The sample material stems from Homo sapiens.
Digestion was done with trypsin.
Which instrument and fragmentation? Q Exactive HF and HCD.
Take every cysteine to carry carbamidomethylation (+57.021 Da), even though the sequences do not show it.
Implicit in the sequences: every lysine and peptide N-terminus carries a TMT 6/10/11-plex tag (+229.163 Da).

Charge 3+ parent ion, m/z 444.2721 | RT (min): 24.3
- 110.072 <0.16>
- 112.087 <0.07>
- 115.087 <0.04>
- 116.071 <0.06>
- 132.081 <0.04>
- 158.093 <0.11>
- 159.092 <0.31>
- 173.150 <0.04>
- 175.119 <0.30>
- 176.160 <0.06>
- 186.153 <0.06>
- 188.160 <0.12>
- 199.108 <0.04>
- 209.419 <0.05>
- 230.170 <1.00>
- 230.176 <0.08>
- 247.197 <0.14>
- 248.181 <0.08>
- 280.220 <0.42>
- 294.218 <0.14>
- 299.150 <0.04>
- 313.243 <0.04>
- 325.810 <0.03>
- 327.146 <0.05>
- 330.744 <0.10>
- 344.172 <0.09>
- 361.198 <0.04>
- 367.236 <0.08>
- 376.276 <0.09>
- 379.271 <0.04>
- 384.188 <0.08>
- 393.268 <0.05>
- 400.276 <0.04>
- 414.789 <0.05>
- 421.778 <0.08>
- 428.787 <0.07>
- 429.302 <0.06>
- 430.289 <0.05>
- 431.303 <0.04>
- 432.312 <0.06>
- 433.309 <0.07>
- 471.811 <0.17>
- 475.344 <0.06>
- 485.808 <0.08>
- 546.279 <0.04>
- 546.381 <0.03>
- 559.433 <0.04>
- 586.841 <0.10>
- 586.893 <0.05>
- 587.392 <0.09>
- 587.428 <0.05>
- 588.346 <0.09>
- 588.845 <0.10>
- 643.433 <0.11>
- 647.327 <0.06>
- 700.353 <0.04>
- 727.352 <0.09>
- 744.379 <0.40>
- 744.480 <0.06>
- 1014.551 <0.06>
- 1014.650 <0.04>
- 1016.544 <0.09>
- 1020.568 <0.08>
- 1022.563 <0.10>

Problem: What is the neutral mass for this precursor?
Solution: Using (m/z − 1.00728) × 3, the mass is 1329.794 Da.

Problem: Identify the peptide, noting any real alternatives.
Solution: {"KPTGQWR": 0.99}

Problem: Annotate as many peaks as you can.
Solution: 112.087 (Imm-R-NH3), 158.093 (y(1)-NH3), 159.092 (Imm-W), 175.119 (y(1)), 230.170 (cleaved tag), 294.218 (b(1)++), 344.172 (y(2)-NH3), 361.198 (y(2)), 384.188 (internal-PTGQ), 393.268 (b(3)++), 421.778 (b(4)++), 485.808 (b(5)++), 546.279 (y(4)), 559.433 (a(1)), 587.428 (b(1)), 647.327 (y(5)), 727.352 (y(6)-NH3), 744.379 (y(6))

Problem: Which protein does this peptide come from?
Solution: Coiled-coil domain-containing protein 9 (CCDC9, Q9Y3X0), residues 284 to 290.

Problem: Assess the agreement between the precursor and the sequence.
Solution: The error is +1.6 ppm, given a calculated m/z of 444.2714.

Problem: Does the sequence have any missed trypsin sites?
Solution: No.